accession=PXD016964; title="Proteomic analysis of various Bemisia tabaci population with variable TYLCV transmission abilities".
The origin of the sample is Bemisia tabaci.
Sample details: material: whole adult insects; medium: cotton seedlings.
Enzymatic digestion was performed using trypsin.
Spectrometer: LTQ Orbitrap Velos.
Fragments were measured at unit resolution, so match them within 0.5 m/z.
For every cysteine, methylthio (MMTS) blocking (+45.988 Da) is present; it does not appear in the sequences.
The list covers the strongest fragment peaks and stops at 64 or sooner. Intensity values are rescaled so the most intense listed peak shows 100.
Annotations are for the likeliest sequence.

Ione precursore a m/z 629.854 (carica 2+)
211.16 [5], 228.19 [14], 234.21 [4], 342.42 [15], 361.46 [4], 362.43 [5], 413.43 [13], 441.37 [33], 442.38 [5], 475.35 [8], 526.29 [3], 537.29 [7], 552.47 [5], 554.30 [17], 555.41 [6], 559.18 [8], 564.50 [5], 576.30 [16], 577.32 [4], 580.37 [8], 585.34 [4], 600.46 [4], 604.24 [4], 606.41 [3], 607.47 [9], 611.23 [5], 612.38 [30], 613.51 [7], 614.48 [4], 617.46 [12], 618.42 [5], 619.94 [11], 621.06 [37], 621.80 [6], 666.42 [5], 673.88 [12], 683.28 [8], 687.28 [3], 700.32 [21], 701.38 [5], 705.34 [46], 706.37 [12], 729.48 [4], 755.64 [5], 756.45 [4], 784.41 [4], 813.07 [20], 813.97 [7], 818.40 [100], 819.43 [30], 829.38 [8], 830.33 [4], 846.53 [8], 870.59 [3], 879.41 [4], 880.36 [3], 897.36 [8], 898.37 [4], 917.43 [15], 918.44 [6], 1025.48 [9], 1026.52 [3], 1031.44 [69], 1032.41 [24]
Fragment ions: {"y2 +SK": 234.21, "y4 +LQ": 475.35, "y5 +T": 576.30, "y6 +E": 705.34, "y7 +I": 818.40, "y8 +V": 917.43, "y9 +N": 1031.44, "y10^2+ +Q": 580.37, "b2 +VQ": 228.19, "b4 +NV": 441.37, "b5 +I": 554.30, "b6 +E": 683.28, "b7 +T": 784.41, "b8 +L": 897.36, "b9 +Q": 1025.48, "y5-17": 559.18, "y6-18": 687.28, "b2-17": 211.16, "b5-17": 537.29, "b6-17": 666.42, "b8-18": 879.41, "a5": 526.29, "p-18^2+": 621.06, "b4 isotope": 442.38, "b5 isotope": 555.41, "y5 isotope": 577.32, "y6 isotope": 706.37, "y7 isotope": 819.43, "b8 isotope": 898.37, "y8 isotope": 918.44, "b9 isotope": 1026.52, "y9 isotope": 1032.41}
First choice: VQNVIETLQSK (confident, 99%)
Chemical formula: C54H95N15O19; Calculated mass: 1257.6929 Da; Share of listed intensity explained: 67%; Bond coverage: 9 of 10; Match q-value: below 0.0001; Protein: T-complex protein 1 subunit epsilon (BEMITA_LOCUS4032, A0A9P0A258); Taxon: Bemisia tabaci; Order not shown by the fragments: S10-K11